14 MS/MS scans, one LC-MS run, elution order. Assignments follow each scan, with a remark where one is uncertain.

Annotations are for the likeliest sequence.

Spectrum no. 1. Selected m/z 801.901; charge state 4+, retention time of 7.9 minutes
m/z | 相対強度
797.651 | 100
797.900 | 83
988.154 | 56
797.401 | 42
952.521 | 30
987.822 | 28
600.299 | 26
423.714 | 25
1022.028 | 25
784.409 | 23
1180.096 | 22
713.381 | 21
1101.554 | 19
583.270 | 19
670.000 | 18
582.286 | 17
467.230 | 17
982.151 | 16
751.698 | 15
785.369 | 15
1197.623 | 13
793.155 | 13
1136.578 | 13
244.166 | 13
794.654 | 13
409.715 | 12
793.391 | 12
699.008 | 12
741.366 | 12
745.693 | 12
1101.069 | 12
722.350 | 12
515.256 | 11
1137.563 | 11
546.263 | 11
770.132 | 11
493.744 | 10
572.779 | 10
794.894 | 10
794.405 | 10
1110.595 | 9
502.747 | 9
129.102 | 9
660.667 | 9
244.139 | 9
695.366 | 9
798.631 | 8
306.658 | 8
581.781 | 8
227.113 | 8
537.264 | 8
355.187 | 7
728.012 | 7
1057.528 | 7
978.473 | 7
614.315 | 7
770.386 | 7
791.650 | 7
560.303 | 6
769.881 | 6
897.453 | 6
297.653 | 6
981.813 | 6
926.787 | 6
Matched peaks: none
Ranking: unassigned

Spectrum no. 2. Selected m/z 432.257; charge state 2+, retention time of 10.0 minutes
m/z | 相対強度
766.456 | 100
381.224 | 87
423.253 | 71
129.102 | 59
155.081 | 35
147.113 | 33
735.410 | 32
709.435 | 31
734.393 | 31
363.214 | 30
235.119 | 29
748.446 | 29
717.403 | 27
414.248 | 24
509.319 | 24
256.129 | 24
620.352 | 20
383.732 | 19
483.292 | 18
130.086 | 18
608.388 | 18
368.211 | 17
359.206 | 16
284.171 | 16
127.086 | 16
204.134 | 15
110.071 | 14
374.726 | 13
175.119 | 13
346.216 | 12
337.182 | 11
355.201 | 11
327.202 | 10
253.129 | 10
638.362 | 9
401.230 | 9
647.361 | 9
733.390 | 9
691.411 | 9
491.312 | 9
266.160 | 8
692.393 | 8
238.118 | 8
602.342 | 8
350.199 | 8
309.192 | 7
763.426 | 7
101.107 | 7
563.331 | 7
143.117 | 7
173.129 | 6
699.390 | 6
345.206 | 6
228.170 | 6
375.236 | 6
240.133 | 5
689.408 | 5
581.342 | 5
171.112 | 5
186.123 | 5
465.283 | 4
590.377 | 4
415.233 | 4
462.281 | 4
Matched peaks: y1 +K (147.113); y2 +H (284.171); y3 +P (381.224); y4 +K (509.319); y5 +V (608.388); y6 +T (709.435); y7 +G (766.456); y7++ (383.732); b2 +PG (155.081); b3 +T (256.129); b4 +V (355.201); b5 +K (483.292); b7 +PH (717.403); b7++ (359.206); y1-H2O (129.102); y1-NH3 (130.086); y2-H2O (266.160); y3-H2O (363.214); y4-H2O (491.312); y6-H2O++ (346.216); y7-H2O (748.446); y7-H2O++ (374.726); b3-H2O (238.118); b5-H2O (465.283); b7-H2O (699.390); b7-H2O++ (350.199); a2 (127.086); a4 (327.202); a7 (689.408); precursor-H2O++ (423.253); int VK (228.170); int PH (235.119); int VKPH (462.281); K immonium (101.107); H immonium (110.071)
Ranking:
  PGTVKPHK, good
Order not fixed by the main ion series: none

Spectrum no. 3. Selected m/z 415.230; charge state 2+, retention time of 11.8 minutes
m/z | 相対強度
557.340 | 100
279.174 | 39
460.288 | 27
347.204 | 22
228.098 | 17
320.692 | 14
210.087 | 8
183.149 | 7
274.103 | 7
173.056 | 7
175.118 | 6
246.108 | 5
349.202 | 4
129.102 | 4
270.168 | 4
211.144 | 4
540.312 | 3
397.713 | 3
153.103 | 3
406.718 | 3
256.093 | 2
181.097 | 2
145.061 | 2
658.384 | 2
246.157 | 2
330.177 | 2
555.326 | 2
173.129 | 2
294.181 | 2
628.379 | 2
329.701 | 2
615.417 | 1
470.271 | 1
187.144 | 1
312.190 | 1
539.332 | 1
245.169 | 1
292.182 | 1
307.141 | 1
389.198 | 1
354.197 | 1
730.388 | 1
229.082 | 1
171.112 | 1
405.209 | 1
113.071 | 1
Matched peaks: y1 +R (175.118); y2 +A (246.157); y8 (730.388); a2 (129.102); precursor-NH3++ (406.718)
Ranking:
  VGGLDAAAR, tentative
Probably co-isolated: DGTPLTAR, charge 2, m/z 415.72; its peaks: b2 (173.056); b3 (274.103); y3 (347.204); y4 (460.288); y5 (557.340); y6 (658.384)

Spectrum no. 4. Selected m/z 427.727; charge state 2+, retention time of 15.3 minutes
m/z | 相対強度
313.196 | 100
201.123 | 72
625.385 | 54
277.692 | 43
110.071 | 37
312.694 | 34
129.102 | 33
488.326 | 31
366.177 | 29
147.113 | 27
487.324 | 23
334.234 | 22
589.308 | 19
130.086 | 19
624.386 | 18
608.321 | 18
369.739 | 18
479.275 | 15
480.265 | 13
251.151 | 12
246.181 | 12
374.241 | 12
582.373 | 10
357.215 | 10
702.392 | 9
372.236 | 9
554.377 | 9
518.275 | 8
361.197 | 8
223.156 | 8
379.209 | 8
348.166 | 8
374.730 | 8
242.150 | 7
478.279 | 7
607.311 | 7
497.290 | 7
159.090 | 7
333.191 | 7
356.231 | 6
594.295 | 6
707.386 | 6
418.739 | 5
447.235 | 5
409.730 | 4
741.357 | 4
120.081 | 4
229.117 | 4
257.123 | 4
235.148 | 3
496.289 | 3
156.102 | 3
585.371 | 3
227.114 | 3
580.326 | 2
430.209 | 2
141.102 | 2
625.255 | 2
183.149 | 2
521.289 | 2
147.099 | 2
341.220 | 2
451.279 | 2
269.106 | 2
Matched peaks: y1 +K (147.113); y6 (741.357); b2 +IH (251.151); b4 +TQ (480.265); b5 +N (594.295); y1-H2O (129.102); y1-NH3 (130.086); a2 (223.156); H immonium (110.071)
Ranking:
  IHTQNNK, tentative
Probably co-isolated: SRKPIIAANWK, charge 3, m/z 428.59; its peaks: y2 (333.191); b3 (372.236); y3 (447.235); y4 (518.275); b5 (582.373); y5 (589.308); y6 (702.392)

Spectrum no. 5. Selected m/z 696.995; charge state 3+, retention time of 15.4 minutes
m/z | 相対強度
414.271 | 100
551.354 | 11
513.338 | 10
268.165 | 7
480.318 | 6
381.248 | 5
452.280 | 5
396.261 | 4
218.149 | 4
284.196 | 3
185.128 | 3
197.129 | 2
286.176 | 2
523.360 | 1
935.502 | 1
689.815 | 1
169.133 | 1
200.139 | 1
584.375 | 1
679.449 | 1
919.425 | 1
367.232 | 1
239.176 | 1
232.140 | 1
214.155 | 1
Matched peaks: none
Ranking: no confident match

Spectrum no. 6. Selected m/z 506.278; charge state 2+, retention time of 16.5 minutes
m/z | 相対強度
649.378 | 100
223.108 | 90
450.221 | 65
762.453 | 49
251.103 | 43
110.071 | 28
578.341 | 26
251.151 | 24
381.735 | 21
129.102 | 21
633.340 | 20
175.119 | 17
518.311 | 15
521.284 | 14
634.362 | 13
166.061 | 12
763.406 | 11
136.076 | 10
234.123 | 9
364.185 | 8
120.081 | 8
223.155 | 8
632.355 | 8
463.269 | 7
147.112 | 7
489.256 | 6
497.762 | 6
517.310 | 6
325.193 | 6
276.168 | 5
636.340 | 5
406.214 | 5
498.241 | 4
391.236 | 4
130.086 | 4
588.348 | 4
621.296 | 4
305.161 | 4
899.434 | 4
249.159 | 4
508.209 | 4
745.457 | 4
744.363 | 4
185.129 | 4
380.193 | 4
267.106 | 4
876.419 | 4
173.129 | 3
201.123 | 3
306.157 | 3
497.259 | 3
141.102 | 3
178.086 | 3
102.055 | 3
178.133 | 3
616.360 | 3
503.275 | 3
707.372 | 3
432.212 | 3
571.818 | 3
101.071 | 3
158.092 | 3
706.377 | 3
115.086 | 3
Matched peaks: none
Ranking: no confident match

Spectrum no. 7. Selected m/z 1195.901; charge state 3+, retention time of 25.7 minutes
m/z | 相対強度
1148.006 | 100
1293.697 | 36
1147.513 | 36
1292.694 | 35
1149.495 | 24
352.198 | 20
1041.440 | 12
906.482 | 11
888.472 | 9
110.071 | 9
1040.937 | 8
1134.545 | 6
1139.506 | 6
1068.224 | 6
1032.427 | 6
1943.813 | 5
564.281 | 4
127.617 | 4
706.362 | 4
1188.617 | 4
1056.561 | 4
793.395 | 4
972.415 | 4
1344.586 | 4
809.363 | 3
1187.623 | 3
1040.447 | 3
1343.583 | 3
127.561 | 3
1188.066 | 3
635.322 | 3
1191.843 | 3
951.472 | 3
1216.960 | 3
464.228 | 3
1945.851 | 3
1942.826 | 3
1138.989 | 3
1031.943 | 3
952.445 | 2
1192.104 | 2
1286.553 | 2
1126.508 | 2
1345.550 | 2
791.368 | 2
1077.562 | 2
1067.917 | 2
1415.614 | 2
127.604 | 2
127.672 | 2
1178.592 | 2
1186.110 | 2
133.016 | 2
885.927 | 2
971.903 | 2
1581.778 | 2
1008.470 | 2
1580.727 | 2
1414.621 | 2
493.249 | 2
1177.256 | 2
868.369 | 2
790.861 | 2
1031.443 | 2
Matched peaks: none
Ranking: unidentified

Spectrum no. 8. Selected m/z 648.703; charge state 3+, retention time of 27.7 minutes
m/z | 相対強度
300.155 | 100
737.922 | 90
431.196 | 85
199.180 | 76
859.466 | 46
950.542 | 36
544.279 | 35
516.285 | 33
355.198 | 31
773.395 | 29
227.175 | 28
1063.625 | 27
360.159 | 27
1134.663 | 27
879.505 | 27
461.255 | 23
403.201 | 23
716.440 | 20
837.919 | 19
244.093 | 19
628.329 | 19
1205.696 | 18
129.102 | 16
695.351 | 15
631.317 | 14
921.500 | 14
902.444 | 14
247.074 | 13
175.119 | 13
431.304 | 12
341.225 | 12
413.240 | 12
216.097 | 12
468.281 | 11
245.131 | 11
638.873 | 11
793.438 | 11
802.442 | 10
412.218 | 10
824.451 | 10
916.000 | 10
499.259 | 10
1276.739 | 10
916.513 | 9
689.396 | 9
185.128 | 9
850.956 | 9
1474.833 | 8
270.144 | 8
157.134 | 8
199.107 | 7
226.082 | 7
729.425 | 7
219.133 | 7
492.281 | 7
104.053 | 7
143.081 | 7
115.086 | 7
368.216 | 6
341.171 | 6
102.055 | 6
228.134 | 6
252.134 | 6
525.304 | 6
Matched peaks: none
Ranking: not identified

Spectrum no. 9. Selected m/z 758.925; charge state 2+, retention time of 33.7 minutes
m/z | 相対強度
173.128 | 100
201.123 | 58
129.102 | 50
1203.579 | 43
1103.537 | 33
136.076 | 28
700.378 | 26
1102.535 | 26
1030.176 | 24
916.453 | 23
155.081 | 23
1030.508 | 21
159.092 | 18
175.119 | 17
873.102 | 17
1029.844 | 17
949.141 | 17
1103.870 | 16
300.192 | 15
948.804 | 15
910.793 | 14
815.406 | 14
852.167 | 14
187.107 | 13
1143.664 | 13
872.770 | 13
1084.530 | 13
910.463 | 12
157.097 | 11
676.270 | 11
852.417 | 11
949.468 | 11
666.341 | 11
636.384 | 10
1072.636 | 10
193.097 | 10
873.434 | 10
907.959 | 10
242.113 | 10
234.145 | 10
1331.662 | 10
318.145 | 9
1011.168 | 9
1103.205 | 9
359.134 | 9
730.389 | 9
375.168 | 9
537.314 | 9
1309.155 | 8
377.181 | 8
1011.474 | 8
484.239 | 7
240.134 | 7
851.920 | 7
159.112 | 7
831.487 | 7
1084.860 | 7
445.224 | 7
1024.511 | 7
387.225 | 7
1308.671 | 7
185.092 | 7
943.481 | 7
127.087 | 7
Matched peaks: none
Ranking: none found

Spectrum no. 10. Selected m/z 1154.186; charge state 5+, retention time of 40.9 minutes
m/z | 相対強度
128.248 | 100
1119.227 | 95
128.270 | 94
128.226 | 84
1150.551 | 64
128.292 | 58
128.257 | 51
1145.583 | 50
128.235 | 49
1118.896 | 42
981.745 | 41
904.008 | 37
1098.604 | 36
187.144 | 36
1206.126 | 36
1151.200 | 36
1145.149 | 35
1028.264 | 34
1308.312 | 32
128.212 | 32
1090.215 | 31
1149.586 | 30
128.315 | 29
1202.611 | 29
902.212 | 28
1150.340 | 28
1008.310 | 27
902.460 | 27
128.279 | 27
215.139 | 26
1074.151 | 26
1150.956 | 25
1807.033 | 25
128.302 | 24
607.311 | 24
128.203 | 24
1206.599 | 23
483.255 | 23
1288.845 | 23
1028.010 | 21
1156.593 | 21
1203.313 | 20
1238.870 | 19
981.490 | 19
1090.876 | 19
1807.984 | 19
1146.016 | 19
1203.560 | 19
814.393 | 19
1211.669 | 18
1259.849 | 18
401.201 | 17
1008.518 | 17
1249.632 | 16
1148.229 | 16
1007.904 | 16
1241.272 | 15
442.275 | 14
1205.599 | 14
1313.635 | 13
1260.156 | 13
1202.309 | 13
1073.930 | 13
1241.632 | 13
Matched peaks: none
Ranking: none found

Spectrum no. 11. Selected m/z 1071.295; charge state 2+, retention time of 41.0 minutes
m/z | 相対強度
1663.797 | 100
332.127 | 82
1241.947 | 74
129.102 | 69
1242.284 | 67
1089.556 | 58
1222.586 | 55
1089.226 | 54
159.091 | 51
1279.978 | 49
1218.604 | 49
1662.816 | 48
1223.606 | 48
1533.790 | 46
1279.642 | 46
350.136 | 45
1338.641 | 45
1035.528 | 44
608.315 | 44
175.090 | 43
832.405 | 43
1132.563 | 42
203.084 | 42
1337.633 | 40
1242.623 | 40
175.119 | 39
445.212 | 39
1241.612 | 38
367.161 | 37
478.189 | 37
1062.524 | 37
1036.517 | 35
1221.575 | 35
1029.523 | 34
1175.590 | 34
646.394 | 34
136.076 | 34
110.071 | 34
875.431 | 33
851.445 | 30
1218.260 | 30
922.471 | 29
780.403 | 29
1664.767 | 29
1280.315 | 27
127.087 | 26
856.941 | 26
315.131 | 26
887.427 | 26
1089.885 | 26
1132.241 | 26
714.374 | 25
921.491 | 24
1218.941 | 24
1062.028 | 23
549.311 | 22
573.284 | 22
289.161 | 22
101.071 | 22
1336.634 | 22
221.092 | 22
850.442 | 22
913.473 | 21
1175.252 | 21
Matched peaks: none
Ranking: unidentified
Seems to contain ions of: YGEQPDLDWNAATEFINR, charge 2, m/z 1069.99; its peaks: y1 (175.119); b2 (221.092); y2 (289.161); b3 (350.136); y4 (549.311); y7 (850.442); y9 (1035.528); y11 (1336.634)

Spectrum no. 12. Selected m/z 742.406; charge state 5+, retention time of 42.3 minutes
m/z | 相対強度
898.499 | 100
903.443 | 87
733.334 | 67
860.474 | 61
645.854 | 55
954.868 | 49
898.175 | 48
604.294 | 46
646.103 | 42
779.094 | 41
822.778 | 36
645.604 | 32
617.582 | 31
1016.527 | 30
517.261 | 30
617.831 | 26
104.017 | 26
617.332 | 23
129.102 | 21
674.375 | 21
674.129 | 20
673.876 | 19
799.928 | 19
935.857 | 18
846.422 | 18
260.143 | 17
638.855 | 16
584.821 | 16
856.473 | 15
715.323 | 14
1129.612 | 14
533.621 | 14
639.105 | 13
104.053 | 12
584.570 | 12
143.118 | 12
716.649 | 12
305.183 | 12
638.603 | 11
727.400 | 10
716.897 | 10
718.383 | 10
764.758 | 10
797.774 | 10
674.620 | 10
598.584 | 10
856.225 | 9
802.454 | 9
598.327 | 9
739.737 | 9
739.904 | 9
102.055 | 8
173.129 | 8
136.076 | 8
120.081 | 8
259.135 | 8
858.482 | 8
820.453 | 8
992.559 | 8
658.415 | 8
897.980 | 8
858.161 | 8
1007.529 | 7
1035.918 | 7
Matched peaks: none
Ranking: none found

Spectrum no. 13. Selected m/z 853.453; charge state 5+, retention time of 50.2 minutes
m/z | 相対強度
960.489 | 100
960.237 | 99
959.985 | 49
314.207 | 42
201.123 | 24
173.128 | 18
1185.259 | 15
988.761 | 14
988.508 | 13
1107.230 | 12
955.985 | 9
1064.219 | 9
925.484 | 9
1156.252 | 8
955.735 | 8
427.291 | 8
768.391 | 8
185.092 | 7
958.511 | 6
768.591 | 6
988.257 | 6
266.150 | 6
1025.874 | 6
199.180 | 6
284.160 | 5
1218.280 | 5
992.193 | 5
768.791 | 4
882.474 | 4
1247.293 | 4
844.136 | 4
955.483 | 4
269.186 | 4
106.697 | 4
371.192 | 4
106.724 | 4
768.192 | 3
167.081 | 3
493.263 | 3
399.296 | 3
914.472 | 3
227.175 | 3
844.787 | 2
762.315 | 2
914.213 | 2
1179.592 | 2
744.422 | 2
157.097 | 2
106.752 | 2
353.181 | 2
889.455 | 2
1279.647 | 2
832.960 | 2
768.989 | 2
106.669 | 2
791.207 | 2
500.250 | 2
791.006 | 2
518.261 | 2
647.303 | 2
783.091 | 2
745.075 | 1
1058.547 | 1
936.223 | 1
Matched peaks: none
Ranking: unknown

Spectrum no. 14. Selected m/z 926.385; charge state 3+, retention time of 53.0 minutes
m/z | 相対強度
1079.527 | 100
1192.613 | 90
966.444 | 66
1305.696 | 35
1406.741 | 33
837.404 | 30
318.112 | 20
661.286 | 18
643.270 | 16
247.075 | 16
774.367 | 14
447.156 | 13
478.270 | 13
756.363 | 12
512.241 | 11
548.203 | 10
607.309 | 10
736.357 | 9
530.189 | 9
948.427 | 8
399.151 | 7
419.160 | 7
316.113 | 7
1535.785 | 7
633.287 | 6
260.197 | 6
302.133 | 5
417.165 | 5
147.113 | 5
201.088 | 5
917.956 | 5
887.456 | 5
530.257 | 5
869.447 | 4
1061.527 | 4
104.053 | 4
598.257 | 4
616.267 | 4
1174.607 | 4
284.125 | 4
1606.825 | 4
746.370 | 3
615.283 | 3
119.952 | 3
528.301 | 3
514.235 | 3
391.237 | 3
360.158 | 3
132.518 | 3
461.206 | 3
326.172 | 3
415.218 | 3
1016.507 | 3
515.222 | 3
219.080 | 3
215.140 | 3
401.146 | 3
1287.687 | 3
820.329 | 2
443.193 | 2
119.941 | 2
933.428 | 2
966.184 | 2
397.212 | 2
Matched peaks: none
Ranking: none found
Seems to contain ions of: MDAETLLLETEESMLK, charge 2, m/z 926.95; its peaks: y1 (147.113); b2 (247.075); y2 (260.197); b3 (318.112); y3 (391.237); b4 (447.156); y4 (478.270); b5 (548.203); y5 (607.309); b6 (661.286); y6 (736.357); b7 (774.367); y7 (837.404); b8 (887.456); y8 (966.444); y9 (1079.527); y10 (1192.613); y11 (1305.696); y12 (1406.741); y13 (1535.785); y14 (1606.825)

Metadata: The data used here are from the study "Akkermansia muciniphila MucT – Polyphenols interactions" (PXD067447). Biological source: Akkermansia muciniphila ATCC BAA-835. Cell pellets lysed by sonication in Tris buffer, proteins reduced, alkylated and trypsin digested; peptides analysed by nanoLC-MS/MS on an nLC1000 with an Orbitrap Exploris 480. Conditions of this sample: strain: MucT (ATCC BAA-835); material: cells; medium: basal medium; treatment: vehicle control; time: 21 h. The sample was digested using trypsin. Precursors were fragmented using HCD; instrument: Orbitrap Exploris 480.